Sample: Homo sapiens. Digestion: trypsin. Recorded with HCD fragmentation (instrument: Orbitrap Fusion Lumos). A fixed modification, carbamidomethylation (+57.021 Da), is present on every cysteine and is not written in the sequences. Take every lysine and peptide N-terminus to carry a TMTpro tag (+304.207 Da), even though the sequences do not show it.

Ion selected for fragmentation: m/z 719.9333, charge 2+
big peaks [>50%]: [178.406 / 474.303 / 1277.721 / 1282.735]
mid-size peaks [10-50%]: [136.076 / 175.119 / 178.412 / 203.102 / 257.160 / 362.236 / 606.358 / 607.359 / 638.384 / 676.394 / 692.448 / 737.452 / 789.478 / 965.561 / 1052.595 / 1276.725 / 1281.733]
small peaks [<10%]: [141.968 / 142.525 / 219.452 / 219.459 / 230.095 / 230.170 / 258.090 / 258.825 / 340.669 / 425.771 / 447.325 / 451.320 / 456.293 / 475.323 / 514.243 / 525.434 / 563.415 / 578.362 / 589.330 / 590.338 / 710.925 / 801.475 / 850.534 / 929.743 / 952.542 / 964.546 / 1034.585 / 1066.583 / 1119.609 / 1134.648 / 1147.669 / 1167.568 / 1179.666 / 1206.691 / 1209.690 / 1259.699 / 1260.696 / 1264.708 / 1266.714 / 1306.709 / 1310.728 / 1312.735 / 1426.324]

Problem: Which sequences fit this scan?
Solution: GLYVIDSIVR, confident, 99%

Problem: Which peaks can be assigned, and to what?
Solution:
| m/z | ion |
|---|---|
| 136.076 | Imm-Y |
| 175.119 | y1 |
| 257.160 | y2-NH3 |
| 362.236 | b1 |
| 447.325 | a2 |
| 456.293 | y4-H2O |
| 474.303 | y4 |
| 475.323 | b2 |
| 589.330 | y5 |
| 638.384 | b3 |
| 710.925 | precursor-H2O++ |
| 737.452 | b4 |
| 801.475 | y7 |
| 850.534 | b5 |
| 964.546 | y8 |
| 965.561 | b6 |
| 1034.585 | b7-H2O |
| 1052.595 | b7 |
| 1147.669 | b8-H2O |

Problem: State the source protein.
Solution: SR-related and CTD-associated factor 4 (SCAF4, O95104), residues 62 to 71 (other genes whose proteins hold it: 1).

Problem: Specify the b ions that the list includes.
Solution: b1, b2, b3, b4, b5, b6 and b7.

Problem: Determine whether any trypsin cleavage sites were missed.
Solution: Zero.